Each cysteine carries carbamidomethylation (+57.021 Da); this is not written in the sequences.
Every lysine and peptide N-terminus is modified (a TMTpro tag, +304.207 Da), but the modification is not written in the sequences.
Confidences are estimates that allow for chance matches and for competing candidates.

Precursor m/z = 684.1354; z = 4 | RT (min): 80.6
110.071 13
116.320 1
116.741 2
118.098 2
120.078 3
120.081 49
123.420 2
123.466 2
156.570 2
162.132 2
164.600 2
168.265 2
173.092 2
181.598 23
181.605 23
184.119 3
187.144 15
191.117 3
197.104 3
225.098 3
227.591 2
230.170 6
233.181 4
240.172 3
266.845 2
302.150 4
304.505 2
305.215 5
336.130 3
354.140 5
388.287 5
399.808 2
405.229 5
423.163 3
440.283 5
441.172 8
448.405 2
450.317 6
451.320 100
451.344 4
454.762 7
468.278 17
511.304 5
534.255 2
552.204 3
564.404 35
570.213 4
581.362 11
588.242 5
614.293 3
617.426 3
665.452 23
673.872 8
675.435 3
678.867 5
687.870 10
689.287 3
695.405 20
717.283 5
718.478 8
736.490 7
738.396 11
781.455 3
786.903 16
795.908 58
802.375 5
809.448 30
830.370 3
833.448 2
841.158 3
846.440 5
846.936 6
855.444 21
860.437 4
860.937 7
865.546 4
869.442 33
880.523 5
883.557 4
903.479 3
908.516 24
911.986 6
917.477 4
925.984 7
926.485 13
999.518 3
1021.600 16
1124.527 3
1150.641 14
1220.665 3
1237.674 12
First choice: YLNNVIESHTDFIFATIK
Match probability: 99%
Modifications: only the fixed ones | Formula: C115[13C]14H199N25[15N]4O35 | Monoisotopic mass: 2732.5034 Da | Precursor error: +3.3 ppm | Matched intensity: 71% | Source protein: Isoleucine--tRNA ligase, cytoplasmic (Iars1, Q8BU30) | Location: 1021-1038 | Precursor neutral mass: 2732.512 Da | Order not fixed by the main ion series: none
Peaks accounted for: y1 (451.320), y2 (564.404), y3 (665.452), y4 (736.490), y5 (883.557), b1 (468.278), b2 (581.362), b3 (695.405), b4 (809.448), b5 (908.516), b6 (1021.600), b7 (1150.641), b8 (1237.674), b9++ (687.870), b10++ (738.396), b11++ (795.908), b12++ (869.442), b13++ (925.984), b14++ (999.518), y4-H2O (718.478), y5-H2O (865.546), b9-H2O++ (678.867), b11-H2O++ (786.903), b12-H2O++ (860.437), b12-NH3++ (860.937), b13-NH3++ (917.477), a1 (440.283), a4 (781.455), a5 (880.523), internal-AT (173.092), internal-SH-CO (197.104), internal-SH (225.098), internal-ESH-H2O (336.130), internal-ESH (354.140), internal-SHTD (441.172), imm H (110.071), imm F (120.081), tag ion (305.215), b13++ 13C (926.485)

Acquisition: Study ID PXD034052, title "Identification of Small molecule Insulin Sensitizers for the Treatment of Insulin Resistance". The sample analysed here came from Mus musculus. Conditions of this sample: multiplex: pooled TMTpro-16plex channels of mixed experimental conditions. For digestion, trypsin was used. Note that the data were acquired on Orbitrap Eclipse with HCD fragmentation.